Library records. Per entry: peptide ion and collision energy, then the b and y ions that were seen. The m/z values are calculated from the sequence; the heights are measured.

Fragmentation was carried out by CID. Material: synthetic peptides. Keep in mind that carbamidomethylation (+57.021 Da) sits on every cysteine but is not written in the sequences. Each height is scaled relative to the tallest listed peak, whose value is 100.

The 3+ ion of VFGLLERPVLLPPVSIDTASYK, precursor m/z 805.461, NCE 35
530.334	1	b5
540.782	1	y10++
562.845	6	b10++
569.293	3	y5
589.309	100	y11++
619.387	24	b11++
645.851	5	y12++
667.913	8	b12++
684.320	2	y6
702.393	1	y13++
716.440	11	b13++
765.974	2	b14++
797.404	5	y7
815.477	2	b7
878.504	1	y16++
884.436	3	y8
912.530	2	b8
943.025	4	y17++
999.567	5	y18++
1009.588	2	b19++
1011.599	2	b9
1080.557	7	y10
1084.620	4	y20++
1124.683	4	b10
1177.610	18	y11
1237.767	28	b11

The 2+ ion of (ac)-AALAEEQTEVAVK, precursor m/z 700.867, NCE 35
246.181	12	y2
298.176	21	b3
317.218	40	y3
323.692	8	y6++
369.213	35	b4
387.721	1	y7++
416.287	32	y4
452.243	5	y8++
498.256	19	b5
516.764	4	y9++
545.329	18	y5
552.283	13	y10++
608.825	14	y11++
627.298	22	b6
644.343	31	y12++
646.377	26	y6
755.357	6	b7
774.436	22	y7
856.405	25	b8
903.478	29	y8
985.447	18	b9
1032.521	37	y9
1084.516	49	b10
1103.558	25	y10
1155.553	32	b11
1254.621	100	b12
1287.679	1	y12

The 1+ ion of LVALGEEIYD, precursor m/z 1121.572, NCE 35
397.281	3	b4
454.302	2	b5
583.345	6	b6
668.277	4	y5
712.388	44	b7
725.299	7	y6
825.472	100	b8
838.383	21	y7
909.420	24	y8
988.535	98	b9
1008.488	2	y9

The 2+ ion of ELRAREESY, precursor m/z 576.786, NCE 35
182.081	3	y1
269.113	5	y2
313.690	5	b5++
378.212	11	b6++
399.235	3	b3
442.733	20	b7++
455.723	5	y7++
486.249	35	b8++
512.265	100	y8++
683.299	2	y5
754.337	8	y6
755.416	2	b6